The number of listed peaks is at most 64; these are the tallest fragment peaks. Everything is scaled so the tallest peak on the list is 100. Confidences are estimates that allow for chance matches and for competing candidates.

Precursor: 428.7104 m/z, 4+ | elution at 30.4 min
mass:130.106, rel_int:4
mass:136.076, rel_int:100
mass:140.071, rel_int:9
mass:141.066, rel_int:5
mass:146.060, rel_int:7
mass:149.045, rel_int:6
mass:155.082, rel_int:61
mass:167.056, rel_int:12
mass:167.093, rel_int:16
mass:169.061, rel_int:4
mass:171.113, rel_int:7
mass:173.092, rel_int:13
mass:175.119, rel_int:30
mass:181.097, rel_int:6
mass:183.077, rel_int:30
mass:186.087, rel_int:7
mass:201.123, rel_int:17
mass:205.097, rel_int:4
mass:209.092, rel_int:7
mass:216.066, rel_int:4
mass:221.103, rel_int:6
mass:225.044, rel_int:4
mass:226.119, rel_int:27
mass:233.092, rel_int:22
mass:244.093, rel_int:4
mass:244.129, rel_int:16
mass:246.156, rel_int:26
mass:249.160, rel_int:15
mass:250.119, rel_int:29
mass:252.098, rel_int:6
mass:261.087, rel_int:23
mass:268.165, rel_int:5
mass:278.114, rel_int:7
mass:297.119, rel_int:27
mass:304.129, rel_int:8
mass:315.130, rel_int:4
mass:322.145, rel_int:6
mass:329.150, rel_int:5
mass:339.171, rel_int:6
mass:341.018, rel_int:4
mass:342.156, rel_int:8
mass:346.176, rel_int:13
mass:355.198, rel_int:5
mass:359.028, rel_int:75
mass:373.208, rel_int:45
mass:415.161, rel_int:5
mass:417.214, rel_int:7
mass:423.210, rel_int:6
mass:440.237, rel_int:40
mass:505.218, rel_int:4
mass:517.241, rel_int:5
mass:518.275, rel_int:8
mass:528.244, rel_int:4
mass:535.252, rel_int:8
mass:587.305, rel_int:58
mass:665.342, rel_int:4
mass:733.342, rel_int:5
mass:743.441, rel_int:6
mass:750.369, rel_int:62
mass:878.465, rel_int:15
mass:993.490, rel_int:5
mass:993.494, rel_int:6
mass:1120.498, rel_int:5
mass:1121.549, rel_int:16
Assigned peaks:
mz,ion
175.119,y1+
246.156,y2+
440.237,y3+
587.305,y4+
750.369,y5+
878.465,y6+
993.490,y7+
1121.549,y9+
315.130,b3+
423.210,y3-NH3+
733.342,y5-NH3+
183.077,b2-H2O+
297.119,b3-H2O+
173.092,a2+
171.113,internal IG
186.087,internal AN
244.093,internal GAD
244.129,internal DK
250.119,internal NY-CO
278.114,internal NY
342.156,internal FH[Carbamidomethyl]
505.218,internal YFH[Carbamidomethyl]
136.076,Imm-Y
Suggested sequence: EANYIGADKYFH[Carbamidomethyl]AR
Confidence: 0.90
Modified residues: carbamidomethylation on H12 | Bonds covered: 9 of 13 | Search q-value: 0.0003 | Observed mass: 1710.812 Da | Stretches of unproven order: E1-N3, Y4-I5, G6-A7

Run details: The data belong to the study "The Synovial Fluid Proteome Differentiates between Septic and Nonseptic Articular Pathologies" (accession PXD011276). Biological source: Equus caballus. Conditions of this sample: material: synovial fluid; health: healthy; collection: post mortem, abattoir; extract: ProteoMiner low-abundance protein enrichment, on-bead tryptic digest. Digestion of the proteins employed trypsin. Acquisition was done on Q Exactive.